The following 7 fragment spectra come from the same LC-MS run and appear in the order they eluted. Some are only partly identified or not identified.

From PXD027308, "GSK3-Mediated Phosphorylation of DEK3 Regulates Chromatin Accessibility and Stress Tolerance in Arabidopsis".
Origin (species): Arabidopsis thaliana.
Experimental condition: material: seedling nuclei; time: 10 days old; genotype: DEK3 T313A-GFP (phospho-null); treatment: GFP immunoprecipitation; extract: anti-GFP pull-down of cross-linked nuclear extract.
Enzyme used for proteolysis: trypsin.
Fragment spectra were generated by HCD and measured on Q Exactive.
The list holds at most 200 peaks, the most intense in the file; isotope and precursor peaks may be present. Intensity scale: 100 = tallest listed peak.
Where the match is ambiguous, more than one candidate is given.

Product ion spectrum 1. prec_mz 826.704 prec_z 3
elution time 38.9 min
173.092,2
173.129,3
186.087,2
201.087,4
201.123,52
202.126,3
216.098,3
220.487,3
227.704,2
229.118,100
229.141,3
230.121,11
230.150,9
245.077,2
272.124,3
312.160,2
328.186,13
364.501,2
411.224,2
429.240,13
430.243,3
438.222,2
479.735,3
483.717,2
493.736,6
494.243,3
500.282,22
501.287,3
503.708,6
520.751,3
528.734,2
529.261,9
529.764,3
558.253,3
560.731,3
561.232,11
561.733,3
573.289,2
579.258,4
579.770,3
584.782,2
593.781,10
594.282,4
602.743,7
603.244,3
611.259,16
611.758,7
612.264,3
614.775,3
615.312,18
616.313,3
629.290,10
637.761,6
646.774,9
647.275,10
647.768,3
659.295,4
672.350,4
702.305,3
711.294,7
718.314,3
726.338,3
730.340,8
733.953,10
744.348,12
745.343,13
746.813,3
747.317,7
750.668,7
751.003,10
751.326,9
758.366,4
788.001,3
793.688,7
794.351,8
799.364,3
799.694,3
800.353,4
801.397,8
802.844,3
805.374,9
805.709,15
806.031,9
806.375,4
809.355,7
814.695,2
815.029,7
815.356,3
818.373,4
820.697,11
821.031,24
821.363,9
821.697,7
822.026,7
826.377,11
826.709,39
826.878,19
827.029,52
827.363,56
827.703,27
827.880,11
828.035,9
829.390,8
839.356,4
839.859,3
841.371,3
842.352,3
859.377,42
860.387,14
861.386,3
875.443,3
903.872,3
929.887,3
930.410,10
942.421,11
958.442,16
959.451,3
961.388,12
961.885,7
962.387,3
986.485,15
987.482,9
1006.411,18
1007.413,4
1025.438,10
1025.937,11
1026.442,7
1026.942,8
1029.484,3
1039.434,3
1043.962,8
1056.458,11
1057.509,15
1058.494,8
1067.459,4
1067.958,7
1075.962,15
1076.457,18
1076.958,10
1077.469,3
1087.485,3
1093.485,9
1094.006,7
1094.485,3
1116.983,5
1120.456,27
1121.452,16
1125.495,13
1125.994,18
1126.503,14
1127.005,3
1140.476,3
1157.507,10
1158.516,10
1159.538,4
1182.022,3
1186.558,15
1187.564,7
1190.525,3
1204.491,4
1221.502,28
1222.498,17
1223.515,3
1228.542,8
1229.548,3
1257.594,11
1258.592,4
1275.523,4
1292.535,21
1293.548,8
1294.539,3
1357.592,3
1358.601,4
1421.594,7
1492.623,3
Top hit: VEVTKDEGQAEATNM[+15.9949]DEDAD[-18.0106]GKK, probable
Identified fragments:
* 173.092 = AT internal
* 186.087 = GQ internal
* 201.087 = AE internal
* 201.123 = a2
* 202.126 = a2 isotope
* 216.098 = TN internal
* 229.118 = b2
* 230.121 = b2 isotope
* 230.150 = TK internal
* 245.077 = DE internal
* 272.124 = AEA internal
* 328.186 = b3
* 411.224 = b4-H2O
* 493.736 = b9 2+
* 500.282 = y5
* 501.287 = y5 isotope
* 503.708 = y9 2+
* 520.751 = b10-NH3 2+
* 528.734 = y10-CH4SO 2+
* 529.261 = b10 2+
* 529.764 = b10 2+ isotope
* 560.731 = y10 2+
* 579.258 = y11-CH4SO 2+
* 584.782 = b11-H2O 2+
* 593.781 = b11 2+
* 594.282 = b11 2+ isotope
* 602.743 = y11-NH3 2+
* 603.244 = y11-NH3 2+ isotope
* 611.259 = y11 2+
* 611.758 = y11 2+ isotope
* 612.264 = y11 2+ 2nd isotope
* 614.775 = y12-CH4SO 2+
* 615.312 = y6
* 616.313 = y6 isotope
* 637.761 = y12-H2O 2+
* 646.774 = y12 2+
* 647.275 = y12 2+ isotope
* 672.350 = b6
* 711.294 = y13 2+
* 726.338 = y7-H2O
* 744.348 = y7
* 746.813 = y14 2+
* 750.668 = y21 3+
* 751.003 = y21 3+ isotope
* 801.397 = b7
* 805.374 = precursor-CH4SO 3+
* 805.709 = precursor-CH4SO 3+ isotope
* 820.697 = precursor-H2O 3+
* 821.031 = precursor-NH3 3+
* 821.363 = precursor-NH3 3+ isotope
* 821.697 = precursor-NH3 3+ 2nd isotope
* 822.026 = precursor-NH3 3+ 3rd isotope
* 839.356 = y16 2+
* 839.859 = y16 2+ isotope
* 841.371 = y8-H2O
* 842.352 = y8-NH3
* 859.377 = y8
* 860.387 = y8 isotope
* 861.386 = y8 2nd isotope
* 903.872 = y17 2+
* 961.388 = y18 2+
* 961.885 = y18 2+ isotope
* 962.387 = y18 2+ 2nd isotope
* 986.485 = b9
* 987.482 = b9 isotope
* 1006.411 = y9
* 1007.413 = y9 isotope
* 1025.438 = b19 2+
* 1025.937 = b19 2+ isotope
* 1026.442 = b19 2+ 2nd isotope
* 1026.942 = b19 2+ 3rd isotope
* 1043.962 = y20-CH4SO 2+
* 1056.458 = y10-CH4SO
* 1057.509 = b10
* 1075.962 = y20 2+
* 1076.457 = y20 2+ isotope
* 1076.958 = y20 2+ 2nd isotope
* 1116.983 = y21-NH3 2+
* 1120.456 = y10
* 1121.452 = y10 isotope
* 1125.495 = y21 2+
* 1125.994 = y21 2+ isotope
* 1126.503 = y21 2+ 2nd isotope
* 1127.005 = y21 2+ 3rd isotope
* 1157.507 = y11-CH4SO
* 1158.516 = y11-CH4SO isotope
* 1186.558 = b11
* 1187.564 = b11 isotope
* 1221.502 = y11
* 1222.498 = y11 isotope
* 1228.542 = y12-CH4SO
* 1229.548 = y12-CH4SO isotope
* 1257.594 = b12
* 1258.592 = b12 isotope
* 1275.523 = y12-NH3
* 1292.535 = y12
* 1293.548 = y12 isotope
* 1357.592 = y13-CH4SO
* 1358.601 = y13-CH4SO isotope
* 1421.594 = y13
* 1492.623 = y14

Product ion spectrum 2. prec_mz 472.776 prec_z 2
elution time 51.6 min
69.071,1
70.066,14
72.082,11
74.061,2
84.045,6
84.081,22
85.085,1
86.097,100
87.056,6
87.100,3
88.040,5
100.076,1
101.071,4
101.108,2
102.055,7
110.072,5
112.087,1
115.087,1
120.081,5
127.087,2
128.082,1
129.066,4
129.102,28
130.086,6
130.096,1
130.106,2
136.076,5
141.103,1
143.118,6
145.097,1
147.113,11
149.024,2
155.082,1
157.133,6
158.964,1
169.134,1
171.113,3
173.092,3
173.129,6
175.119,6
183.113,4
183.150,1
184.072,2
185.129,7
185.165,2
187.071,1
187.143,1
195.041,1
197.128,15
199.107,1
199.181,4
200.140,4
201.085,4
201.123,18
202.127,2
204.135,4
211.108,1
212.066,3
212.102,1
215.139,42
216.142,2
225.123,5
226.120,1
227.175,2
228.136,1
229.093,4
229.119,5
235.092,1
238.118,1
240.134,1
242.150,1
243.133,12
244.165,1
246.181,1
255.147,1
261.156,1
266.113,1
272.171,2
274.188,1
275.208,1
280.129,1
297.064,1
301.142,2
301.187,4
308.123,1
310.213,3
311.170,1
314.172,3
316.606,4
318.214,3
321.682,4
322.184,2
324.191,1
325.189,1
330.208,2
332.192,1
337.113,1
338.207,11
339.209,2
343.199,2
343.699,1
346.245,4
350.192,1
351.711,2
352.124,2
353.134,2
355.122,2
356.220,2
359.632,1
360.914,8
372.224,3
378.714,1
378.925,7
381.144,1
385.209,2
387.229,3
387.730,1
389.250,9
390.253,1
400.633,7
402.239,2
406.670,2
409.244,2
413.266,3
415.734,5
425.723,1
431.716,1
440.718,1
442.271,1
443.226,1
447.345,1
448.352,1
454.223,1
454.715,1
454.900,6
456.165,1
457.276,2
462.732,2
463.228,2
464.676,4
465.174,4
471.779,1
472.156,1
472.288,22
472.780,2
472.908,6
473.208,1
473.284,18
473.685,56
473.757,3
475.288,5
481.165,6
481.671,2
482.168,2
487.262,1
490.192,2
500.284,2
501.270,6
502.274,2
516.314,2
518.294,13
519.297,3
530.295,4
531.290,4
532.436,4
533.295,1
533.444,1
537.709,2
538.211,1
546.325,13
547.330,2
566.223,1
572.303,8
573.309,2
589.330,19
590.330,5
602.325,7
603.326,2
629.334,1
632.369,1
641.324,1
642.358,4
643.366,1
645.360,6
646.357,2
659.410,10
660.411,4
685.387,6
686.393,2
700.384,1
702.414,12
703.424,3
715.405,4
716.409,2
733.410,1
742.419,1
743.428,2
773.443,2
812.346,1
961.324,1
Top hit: EILAEAK[+43.0058]K, probable
Identified fragments:
* 84.045 = imm. E-H2O
* 84.081 = imm. K-NH3
* 85.085 = imm. K-NH3 isotope
* 86.097 = imm. L/I
* 87.100 = imm. L/I isotope
* 101.108 = imm. K
* 102.055 = a1
* 129.102 = y1-H2O
* 130.086 = y1-NH3
* 130.106 = y1-H2O isotope
* 147.113 = y1
* 157.133 = LA-CO internal
* 173.092 = AE-CO internal
* 185.129 = LA internal
* 199.181 = IL-CO internal
* 201.085 = AE internal
* 215.139 = a2
* 216.142 = a2 isotope
* 225.123 = b2-H2O
* 227.175 = IL internal
* 243.133 = b2
* 301.187 = y2-NH3
* 314.172 = LAE internal
* 318.214 = y2
* 338.207 = b3-H2O
* 339.209 = b3-H2O isotope
* 343.199 = y6-NH3 2+
* 343.699 = y6-NH3 2+ isotope
* 351.711 = y6 2+
* 356.220 = b3
* 372.224 = y3-NH3
* 385.209 = LAEA internal
* 389.250 = y3
* 390.253 = y3 isotope
* 409.244 = b4-H2O
* 443.226 = AEAK[+43.0058] internal
* 500.284 = y4-H2O
* 501.270 = y4-NH3
* 502.274 = y4-NH3 isotope
* 518.294 = y4
* 519.297 = y4 isotope
* 572.303 = y5-NH3
* 573.309 = y5-NH3 isotope
* 589.330 = y5
* 590.330 = y5 isotope
* 685.387 = y6-NH3
* 686.393 = y6-NH3 isotope
* 702.414 = y6
* 703.424 = y6 isotope

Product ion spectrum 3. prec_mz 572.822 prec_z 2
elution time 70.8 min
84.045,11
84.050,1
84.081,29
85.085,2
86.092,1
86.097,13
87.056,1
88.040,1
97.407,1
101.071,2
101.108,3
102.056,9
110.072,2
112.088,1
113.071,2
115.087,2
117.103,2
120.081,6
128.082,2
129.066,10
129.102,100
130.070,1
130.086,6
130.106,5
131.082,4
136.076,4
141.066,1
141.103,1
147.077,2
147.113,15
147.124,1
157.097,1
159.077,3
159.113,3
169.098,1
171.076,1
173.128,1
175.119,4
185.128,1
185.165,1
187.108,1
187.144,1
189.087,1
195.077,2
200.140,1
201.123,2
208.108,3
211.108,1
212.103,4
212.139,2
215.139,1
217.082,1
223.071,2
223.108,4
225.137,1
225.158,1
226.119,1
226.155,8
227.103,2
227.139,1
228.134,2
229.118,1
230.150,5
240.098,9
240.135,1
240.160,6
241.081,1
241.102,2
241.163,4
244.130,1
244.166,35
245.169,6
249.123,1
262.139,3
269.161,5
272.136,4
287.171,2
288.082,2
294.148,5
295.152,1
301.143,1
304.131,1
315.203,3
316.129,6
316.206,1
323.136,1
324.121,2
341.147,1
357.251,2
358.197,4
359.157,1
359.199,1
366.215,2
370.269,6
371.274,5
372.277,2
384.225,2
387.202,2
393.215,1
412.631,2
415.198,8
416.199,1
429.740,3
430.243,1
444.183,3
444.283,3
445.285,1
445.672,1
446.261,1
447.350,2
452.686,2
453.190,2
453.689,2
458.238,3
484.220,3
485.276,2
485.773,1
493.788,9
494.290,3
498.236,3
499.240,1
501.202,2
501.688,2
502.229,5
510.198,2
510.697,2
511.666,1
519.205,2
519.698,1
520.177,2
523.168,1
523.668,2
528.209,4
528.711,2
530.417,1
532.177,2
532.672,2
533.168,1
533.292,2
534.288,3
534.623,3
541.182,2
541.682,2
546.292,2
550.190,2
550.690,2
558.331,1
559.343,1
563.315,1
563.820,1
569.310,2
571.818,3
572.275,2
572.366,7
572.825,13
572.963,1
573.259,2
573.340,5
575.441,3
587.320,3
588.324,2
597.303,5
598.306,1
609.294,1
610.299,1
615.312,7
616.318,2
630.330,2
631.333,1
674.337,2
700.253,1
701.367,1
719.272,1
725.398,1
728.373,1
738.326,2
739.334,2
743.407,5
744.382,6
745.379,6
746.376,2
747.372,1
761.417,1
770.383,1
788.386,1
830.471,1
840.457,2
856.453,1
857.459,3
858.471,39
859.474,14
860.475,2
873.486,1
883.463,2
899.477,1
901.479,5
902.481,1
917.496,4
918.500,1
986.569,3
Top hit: GTKPW[+31.9898]VSLPK, probable
Identified fragments:
* 84.081 = imm. K-NH3
* 85.085 = imm. K-NH3 isotope
* 86.097 = imm. L/I
* 101.108 = imm. K
* 129.102 = y1-H2O
* 130.086 = y1-NH3
* 130.106 = y1-H2O isotope
* 131.082 = a2
* 141.066 = b2-H2O
* 147.113 = y1
* 159.077 = b2
* 226.155 = y2-H2O
* 227.139 = y2-NH3
* 244.166 = y2
* 245.169 = y2 isotope
* 269.161 = b3-H2O
* 287.171 = b3
* 357.251 = y3
* 366.215 = b4-H2O
* 384.225 = b4
* 415.198 = PW[+31.9898]V internal
* 416.199 = PW[+31.9898]V internal isotope
* 429.740 = y7 2+
* 430.243 = y7 2+ isotope
* 444.283 = y4
* 445.285 = y4 isotope
* 485.276 = y8-NH3 2+
* 485.773 = y8-NH3 2+ isotope
* 493.788 = y8 2+
* 494.290 = y8 2+ isotope
* 502.229 = PW[+31.9898]VS internal
* 563.820 = precursor-H2O 2+
* 572.825 = precursor 2+
* 615.312 = PW[+31.9898]VSL internal
* 616.318 = PW[+31.9898]VSL internal isotope
* 701.367 = b6
* 743.407 = y6-H2O
* 761.417 = y6
* 770.383 = b7-H2O
* 840.457 = y7-H2O
* 858.471 = y7
* 859.474 = y7 isotope
* 860.475 = y7 2nd isotope
* 873.486 = a8
* 883.463 = b8-H2O
* 901.479 = b8
* 902.481 = b8 isotope
* 986.569 = y8

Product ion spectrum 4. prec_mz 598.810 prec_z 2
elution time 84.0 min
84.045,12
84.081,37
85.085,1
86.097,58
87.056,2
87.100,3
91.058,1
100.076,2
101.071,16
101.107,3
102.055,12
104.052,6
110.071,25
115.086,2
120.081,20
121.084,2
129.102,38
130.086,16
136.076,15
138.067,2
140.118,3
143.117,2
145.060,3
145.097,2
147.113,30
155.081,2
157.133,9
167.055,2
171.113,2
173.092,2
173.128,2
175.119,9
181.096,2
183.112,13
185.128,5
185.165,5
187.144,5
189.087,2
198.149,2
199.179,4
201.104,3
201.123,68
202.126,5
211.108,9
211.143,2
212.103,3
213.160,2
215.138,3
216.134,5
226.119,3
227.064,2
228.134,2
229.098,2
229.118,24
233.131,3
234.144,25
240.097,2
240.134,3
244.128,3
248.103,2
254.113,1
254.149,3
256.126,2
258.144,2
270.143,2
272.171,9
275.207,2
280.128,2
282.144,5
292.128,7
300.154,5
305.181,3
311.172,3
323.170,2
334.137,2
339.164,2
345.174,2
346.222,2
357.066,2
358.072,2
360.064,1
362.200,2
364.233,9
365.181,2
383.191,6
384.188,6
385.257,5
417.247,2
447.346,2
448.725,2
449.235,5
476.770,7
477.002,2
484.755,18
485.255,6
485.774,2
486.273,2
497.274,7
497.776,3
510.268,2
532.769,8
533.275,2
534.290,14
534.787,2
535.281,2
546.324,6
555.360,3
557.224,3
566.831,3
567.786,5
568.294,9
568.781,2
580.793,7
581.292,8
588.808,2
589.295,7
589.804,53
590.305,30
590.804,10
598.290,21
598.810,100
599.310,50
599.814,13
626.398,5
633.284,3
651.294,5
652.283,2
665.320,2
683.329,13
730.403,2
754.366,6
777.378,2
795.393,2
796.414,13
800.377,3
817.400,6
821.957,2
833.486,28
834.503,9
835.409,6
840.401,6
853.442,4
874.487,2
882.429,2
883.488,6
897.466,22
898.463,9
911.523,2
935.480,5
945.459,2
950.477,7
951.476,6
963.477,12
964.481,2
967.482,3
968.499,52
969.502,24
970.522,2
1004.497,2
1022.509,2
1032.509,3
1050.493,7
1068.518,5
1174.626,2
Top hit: EVATLDALQSK plus a sodium ion in place of a proton (+21.982 Da), site not determined, probable
Identified fragments:
* 84.045 = imm. E-H2O
* 84.081 = imm. K-NH3
* 85.085 = imm. K-NH3 isotope
* 86.097 = imm. L/I
* 87.100 = imm. L/I isotope
* 101.071 = imm. Q
* 101.107 = imm. K
* 102.055 = a1
* 129.102 = y1-H2O
* 130.086 = y1-NH3
* 143.117 = VA-CO internal
* 145.097 = AT-CO internal
* 147.113 = y1
* 155.081 = AT-H2O internal
* 157.133 = AL-CO internal
* 171.113 = VA internal
* 173.092 = AT internal
* 185.128 = AL internal
* 187.144 = TL-CO internal
* 201.123 = a2
* 202.126 = a2 isotope
* 211.108 = b2-H2O
* 215.138 = TL internal
* 216.134 = y2-H2O
* 229.118 = b2
* 234.144 = y2
* 282.144 = b3-H2O
* 300.154 = b3
* 345.174 = y3-NH3
* 362.200 = y3
* 383.191 = b4-H2O
* 449.235 = y8 2+
* 484.755 = y9 2+
* 485.255 = y9 2+ isotope
* 534.290 = y10 2+
* 534.787 = y10 2+ isotope
* 546.324 = y5
* 589.804 = precursor-H2O 2+
* 590.305 = precursor-H2O 2+ isotope
* 590.804 = precursor-H2O 2+ 2nd isotope
* 598.810 = precursor 2+
* 599.310 = precursor 2+ isotope
* 599.814 = precursor 2+ 2nd isotope
* 633.284 = b6-H2O
* 651.294 = b6
* 665.320 = y6-H2O
* 683.329 = y6
* 796.414 = y7
* 817.400 = b8-H2O
* 835.409 = b8
* 897.466 = y8
* 898.463 = y8 isotope
* 935.480 = a9
* 945.459 = b9-H2O
* 950.477 = y9-H2O
* 951.476 = y9-H2O isotope
* 963.477 = b9
* 964.481 = b9 isotope
* 968.499 = y9
* 969.502 = y9 isotope
* 1022.509 = a10
* 1032.509 = b10-H2O
* 1050.493 = b10

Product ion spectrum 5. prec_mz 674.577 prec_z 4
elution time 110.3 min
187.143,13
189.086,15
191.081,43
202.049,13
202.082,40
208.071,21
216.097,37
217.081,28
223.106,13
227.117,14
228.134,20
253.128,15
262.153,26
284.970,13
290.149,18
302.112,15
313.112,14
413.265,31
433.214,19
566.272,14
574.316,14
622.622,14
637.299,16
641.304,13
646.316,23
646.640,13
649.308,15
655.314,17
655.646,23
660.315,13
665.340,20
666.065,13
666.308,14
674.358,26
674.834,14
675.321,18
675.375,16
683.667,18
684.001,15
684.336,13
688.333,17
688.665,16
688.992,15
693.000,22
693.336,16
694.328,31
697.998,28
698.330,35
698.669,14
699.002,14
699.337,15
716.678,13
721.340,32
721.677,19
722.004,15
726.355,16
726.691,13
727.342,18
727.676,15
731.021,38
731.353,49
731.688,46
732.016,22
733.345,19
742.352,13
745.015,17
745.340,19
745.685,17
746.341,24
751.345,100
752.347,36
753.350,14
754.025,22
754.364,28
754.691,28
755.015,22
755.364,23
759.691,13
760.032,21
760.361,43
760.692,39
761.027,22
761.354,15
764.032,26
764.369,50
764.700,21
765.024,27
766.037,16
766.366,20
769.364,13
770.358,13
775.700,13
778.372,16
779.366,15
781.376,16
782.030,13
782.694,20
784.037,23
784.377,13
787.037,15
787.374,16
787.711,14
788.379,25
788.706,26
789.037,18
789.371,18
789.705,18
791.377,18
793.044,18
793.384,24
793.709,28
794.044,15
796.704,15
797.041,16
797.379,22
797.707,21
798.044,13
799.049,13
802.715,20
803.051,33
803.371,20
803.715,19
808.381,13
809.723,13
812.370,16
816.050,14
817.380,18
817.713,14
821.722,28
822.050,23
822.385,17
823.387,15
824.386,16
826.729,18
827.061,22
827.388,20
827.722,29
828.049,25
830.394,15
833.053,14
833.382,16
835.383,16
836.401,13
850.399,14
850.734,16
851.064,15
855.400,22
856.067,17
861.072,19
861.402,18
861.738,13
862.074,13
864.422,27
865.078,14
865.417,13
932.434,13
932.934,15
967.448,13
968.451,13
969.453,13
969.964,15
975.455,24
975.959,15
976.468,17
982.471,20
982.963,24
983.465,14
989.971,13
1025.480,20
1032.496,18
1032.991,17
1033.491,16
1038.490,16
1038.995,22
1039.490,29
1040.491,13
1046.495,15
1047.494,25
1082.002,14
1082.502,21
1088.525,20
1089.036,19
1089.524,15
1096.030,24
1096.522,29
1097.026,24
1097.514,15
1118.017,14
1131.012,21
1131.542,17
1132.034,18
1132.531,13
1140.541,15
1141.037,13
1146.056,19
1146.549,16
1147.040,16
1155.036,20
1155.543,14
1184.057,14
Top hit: no confident match

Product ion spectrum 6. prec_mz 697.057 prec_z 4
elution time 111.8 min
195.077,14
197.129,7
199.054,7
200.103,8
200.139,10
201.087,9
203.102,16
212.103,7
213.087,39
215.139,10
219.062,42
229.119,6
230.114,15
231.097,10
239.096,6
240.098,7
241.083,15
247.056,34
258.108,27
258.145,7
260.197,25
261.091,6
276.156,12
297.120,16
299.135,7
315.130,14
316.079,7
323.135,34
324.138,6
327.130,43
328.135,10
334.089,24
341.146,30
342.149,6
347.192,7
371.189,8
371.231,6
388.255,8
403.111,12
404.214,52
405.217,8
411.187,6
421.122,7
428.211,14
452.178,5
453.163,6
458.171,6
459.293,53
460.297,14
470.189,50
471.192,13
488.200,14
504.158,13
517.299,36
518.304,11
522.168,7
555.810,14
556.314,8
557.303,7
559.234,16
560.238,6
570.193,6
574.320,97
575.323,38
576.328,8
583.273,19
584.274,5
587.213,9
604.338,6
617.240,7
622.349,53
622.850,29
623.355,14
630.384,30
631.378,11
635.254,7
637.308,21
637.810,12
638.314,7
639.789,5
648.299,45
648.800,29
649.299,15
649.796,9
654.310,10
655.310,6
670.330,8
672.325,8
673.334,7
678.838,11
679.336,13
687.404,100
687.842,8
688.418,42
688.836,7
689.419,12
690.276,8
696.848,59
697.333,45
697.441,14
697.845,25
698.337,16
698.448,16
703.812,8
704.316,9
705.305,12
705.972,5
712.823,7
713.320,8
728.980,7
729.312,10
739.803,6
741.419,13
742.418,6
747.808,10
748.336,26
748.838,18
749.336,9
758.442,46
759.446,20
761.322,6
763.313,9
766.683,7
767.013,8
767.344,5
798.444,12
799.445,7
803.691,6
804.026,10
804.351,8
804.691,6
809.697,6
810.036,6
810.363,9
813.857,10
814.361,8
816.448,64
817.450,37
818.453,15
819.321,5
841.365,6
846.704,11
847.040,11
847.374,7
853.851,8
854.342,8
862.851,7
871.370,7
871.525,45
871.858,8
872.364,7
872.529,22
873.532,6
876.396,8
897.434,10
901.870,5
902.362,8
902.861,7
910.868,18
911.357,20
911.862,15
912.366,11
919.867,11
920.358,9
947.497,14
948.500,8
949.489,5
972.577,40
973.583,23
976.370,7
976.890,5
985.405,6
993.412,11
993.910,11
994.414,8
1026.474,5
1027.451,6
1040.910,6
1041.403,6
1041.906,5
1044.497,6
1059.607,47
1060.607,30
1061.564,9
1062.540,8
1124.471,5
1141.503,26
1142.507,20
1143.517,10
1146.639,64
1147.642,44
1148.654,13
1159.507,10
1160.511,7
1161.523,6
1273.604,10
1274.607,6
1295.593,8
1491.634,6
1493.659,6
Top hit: ETQELAKDEDMAEPDNMEIDAQIK plus a sodium ion in place of a proton (+21.982 Da), site not determined, probable
Identified fragments:
* 200.103 = AQ internal
* 200.139 = AK internal
* 201.087 = AE internal
* 203.102 = a2
* 212.103 = TQ-H2O internal
* 213.087 = b2-H2O
* 229.119 = ID internal
* 230.114 = TQ internal
* 231.097 = b2
* 240.098 = QE-H2O internal
* 258.108 = QE internal
* 260.197 = y2
* 261.091 = ME internal
* 315.130 = DAQ internal
* 341.146 = b3-H2O
* 342.149 = b3-H2O isotope
* 371.231 = y3-NH3
* 388.255 = y3
* 459.293 = y4
* 460.297 = y4 isotope
* 470.189 = b4-H2O
* 471.192 = b4-H2O isotope
* 488.200 = b4
* 574.320 = y5
* 575.323 = y5 isotope
* 576.328 = y5 2nd isotope
* 583.273 = b5-H2O
* 584.274 = b5-H2O isotope
* 639.789 = y11-NH3 2+
* 648.299 = y11 2+
* 648.800 = y11 2+ isotope
* 649.299 = y11 2+ 2nd isotope
* 649.796 = y11 2+ 3rd isotope
* 654.310 = b6-H2O
* 655.310 = b6-H2O isotope
* 672.325 = b6
* 673.334 = b6 isotope
* 687.404 = y6
* 703.812 = y12-H2O 2+
* 704.316 = y12-NH3 2+
* 705.305 = y18 3+
* 712.823 = y12 2+
* 713.320 = y12 2+ isotope
* 728.980 = y19 3+
* 729.312 = y19 3+ isotope
* 748.336 = y13 2+
* 748.838 = y13 2+ isotope
* 749.336 = y13 2+ 2nd isotope
* 766.683 = y20 3+
* 767.013 = y20 3+ isotope
* 767.344 = y20 3+ 2nd isotope
* 798.444 = y7-H2O
* 799.445 = y7-H2O isotope
* 809.697 = y21 3+
* 810.036 = y21 3+ isotope
* 813.857 = y14 2+
* 814.361 = y14 2+ isotope
* 816.448 = y7
* 817.450 = y7 isotope
* 818.453 = y7 2nd isotope
* 853.851 = b15-H2O 2+
* 854.342 = b15-NH3 2+
* 862.851 = b15 2+
* 871.370 = y15 2+
* 897.434 = b8-H2O
* 910.868 = b16-H2O 2+
* 911.357 = b16-NH3 2+
* 911.862 = b16-NH3 2+ isotope
* 912.366 = b16-NH3 2+ 2nd isotope
* 919.867 = b16 2+
* 947.497 = y8
* 948.500 = y8 isotope
* 976.890 = b17-NH3 2+
* 985.405 = b17 2+
* 993.412 = y17 2+
* 993.910 = y17 2+ isotope
* 994.414 = y17 2+ 2nd isotope
* 1026.474 = b9-H2O
* 1027.451 = b9-NH3
* 1040.910 = b18-H2O 2+
* 1041.403 = b18-H2O 2+ isotope
* 1041.906 = b18-H2O 2+ 2nd isotope
* 1044.497 = b9
* 1141.503 = b10-H2O
* 1142.507 = b10-H2O isotope
* 1143.517 = b10-H2O 2nd isotope
* 1159.507 = b10
* 1160.511 = b10 isotope
* 1161.523 = b10 2nd isotope
* 1295.593 = y11

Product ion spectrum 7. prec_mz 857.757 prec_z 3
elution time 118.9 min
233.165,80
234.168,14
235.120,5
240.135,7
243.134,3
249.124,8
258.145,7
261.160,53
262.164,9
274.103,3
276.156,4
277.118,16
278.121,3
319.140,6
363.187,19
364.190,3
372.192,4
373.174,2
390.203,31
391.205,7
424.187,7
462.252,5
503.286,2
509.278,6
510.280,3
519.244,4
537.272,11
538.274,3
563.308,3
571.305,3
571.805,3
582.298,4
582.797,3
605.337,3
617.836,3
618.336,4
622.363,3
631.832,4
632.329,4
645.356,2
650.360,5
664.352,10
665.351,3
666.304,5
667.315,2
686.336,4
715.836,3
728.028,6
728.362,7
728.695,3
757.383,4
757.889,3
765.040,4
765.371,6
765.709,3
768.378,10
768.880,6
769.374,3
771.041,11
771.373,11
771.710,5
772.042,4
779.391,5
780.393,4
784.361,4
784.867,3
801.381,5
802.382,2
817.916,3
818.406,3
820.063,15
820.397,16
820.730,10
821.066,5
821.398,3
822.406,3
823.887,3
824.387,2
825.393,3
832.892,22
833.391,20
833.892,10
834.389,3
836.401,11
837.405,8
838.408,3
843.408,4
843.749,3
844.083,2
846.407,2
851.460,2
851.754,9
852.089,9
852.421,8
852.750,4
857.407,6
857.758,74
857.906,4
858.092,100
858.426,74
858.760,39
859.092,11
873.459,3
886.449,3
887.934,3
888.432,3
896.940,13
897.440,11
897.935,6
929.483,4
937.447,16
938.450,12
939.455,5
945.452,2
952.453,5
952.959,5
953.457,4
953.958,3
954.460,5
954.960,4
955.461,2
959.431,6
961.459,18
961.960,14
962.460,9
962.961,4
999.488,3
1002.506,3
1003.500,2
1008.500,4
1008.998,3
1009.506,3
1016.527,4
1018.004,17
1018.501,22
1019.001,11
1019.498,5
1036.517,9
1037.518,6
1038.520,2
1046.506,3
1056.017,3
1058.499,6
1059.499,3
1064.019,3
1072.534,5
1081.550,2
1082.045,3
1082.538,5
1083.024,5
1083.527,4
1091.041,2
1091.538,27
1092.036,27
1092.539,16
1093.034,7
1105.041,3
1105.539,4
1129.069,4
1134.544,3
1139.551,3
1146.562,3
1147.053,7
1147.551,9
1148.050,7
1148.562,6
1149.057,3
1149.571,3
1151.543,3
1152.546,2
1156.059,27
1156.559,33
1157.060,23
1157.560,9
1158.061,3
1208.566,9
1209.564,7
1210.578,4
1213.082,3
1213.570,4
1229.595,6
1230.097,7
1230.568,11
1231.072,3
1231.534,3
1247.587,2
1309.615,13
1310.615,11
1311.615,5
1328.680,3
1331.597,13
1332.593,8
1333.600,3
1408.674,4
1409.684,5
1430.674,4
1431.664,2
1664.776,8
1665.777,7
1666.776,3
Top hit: unassigned